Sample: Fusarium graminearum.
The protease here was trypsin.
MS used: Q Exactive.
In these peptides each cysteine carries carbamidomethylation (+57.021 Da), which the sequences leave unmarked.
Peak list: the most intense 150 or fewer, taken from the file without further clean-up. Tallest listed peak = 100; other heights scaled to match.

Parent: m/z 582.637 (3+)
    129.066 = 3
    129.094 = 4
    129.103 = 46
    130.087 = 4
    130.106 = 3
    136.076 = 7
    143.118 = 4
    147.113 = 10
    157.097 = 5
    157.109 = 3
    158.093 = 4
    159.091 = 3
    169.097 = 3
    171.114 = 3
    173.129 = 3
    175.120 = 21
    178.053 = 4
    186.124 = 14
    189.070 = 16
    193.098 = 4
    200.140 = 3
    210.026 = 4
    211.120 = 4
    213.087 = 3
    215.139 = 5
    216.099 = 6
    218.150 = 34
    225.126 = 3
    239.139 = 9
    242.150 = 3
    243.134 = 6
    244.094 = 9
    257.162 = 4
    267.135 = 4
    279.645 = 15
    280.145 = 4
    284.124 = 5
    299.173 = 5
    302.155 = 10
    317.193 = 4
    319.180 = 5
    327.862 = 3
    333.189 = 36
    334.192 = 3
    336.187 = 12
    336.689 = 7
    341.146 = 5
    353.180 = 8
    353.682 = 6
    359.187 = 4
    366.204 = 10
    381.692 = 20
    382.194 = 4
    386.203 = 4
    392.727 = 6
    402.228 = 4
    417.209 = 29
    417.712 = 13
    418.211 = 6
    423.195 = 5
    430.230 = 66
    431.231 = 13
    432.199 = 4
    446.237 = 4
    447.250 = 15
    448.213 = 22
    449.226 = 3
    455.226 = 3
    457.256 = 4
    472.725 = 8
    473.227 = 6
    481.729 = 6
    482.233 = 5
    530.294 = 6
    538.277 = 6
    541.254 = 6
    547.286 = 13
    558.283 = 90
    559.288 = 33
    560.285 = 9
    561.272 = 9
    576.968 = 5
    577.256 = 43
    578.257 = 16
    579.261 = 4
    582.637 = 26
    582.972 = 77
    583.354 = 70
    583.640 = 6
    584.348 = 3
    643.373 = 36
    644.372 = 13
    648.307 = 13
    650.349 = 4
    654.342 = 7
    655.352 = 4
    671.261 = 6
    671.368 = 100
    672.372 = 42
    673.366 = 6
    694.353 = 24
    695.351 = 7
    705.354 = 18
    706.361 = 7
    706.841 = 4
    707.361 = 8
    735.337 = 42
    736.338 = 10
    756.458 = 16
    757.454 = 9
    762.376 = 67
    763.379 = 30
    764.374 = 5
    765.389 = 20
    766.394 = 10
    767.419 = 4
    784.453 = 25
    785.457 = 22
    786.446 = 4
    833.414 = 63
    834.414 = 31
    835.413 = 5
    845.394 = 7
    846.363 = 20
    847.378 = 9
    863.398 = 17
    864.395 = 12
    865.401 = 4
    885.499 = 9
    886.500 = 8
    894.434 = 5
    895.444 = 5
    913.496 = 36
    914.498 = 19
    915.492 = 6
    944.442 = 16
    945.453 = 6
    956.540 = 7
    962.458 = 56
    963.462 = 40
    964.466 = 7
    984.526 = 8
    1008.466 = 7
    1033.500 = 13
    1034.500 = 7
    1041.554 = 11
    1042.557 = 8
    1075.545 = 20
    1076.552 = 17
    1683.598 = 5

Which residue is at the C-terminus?
R = arginine.

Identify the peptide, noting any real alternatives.
1. RAMAQLLEAGKEDSAR, 0.99

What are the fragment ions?
671.368  b6
558.283  b5
762.376  y7
430.230  b4
833.414  y8
962.458  y9
577.256  y5
672.372  b6 M+1
963.462  y9 M+1
643.373  a6
333.189  y3
913.496  b8
559.288  b5 M+1
834.414  y8 M+1
763.379  y7 M+1
417.209  y8^2
582.637  precursor^3
784.453  b7
448.213  y4
785.457  b7 M+1
175.120  y1
1075.545  y10
381.692  y7^2
914.498  b8 M+1
705.354  y6
1076.552  y10 M+1
944.442  y9-H2O
756.458  a7
578.257  y5 M+1
279.645  b5^2
186.124  int GK
417.712  y8^2 M+1
431.231  b4 M+1
644.372  a6 M+1
336.187  b6^2
1041.554  b10
885.499  a8
1042.557  b10 M+1
353.180  y6^2
886.500  a8 M+1
984.526  b9
707.361  b13^2
472.725  y9-H2O^2
336.689  b6^2 M+1
964.466  y9 M+2
654.342  b6-NH3
956.540  a9
706.361  y6 M+1
392.727  b7^2
353.682  y6^2 M+1
541.254  b5-NH3
538.277  y10^2
481.729  y9^2
418.211  y8^2 M+2
945.453  y9-H2O M+1
473.227  y9-H2O^2 M+1
243.134  int LE
216.099  y4-NH3^2
215.139  int LE-CO
835.413  y8 M+2
576.968  precursor-NH3^3
482.233  y9^2 M+1
767.419  b7-NH3
382.194  y7^2 M+1
280.145  b5^2 M+1
257.162  int AGK
359.187  b3
402.228  a4
579.261  y5 M+2
158.093  y1-NH3
211.120  b2-NH3
386.203  int EAGK
457.256  b8^2
242.150  int QL
334.192  y3 M+1
225.126  int LE-H2O
157.109  y1-H2O
129.066  int AG
Likely co-fragmented peptide: MGIQSSMPDAK/2 at m/z 582.77, with y1 147.113, b2 189.070, y2 218.150, b3 302.155, y5 561.272, y6 648.307, y7 735.337, y8 863.398, y10 1033.500